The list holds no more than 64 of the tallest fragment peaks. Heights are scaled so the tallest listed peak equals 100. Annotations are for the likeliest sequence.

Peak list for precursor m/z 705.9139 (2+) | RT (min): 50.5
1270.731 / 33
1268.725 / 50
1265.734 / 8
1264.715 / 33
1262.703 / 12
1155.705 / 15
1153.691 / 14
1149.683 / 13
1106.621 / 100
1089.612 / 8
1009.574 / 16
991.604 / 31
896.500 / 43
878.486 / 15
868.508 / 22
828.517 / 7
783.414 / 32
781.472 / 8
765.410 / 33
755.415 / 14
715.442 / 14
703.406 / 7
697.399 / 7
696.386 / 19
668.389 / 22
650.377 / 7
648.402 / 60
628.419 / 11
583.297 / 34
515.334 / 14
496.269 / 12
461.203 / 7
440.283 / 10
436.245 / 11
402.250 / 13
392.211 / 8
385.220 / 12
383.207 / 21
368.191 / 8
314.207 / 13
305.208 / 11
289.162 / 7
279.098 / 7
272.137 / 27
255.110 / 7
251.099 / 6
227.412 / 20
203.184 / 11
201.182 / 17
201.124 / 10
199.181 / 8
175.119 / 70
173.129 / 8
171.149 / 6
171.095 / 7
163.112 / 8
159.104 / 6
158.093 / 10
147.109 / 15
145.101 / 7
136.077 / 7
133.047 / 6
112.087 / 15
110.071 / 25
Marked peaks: 175.119 y1 +R, 289.162 y2 +N, 402.250 y3 +L, 515.334 y4 +I, 628.419 y5 +L, 715.442 y6 +S, 828.517 y7 +L, 991.604 y8 +Y, 583.297 b2 +[iTRAQ8plex]-DY, 696.386 b3 +L, 783.414 b4 +S, 896.500 b5 +L, 1009.574 b6 +I, 158.093 y1-NH3, 272.137 y2-NH3, 385.220 y3-NH3, 765.410 b4-H2O, 878.486 b5-H2O, 668.389 a3, 868.508 a5, 697.399 precursor-NH3 2+, 314.207 internal-LSL, 112.087 imm. R-NH3, 136.077 imm. Y
Sequence: [iTRAQ8plex]-DYLSLILNR
Posterior probability: 99%
Molecular formula: C57[13C]7H107N16[15N]O18; Theoretical neutral mass: 1409.8185 Da; Matched intensity: 43%; Bonds covered: 8 of 8; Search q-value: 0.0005; Observed mass: 1409.813 Da; Specificity: one end was not made by the enzyme

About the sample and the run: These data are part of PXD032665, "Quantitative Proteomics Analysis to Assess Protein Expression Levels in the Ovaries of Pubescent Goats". Sample species: Capra hircus. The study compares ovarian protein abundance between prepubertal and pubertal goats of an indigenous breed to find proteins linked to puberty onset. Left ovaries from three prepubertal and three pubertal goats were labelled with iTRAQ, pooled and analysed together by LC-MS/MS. The sample: strain: Anhui white goat; material: ovary; itraq mix: prepubertal and pubertal ovaries. The protease here was trypsin. The spectra were recorded on Q Exactive HF.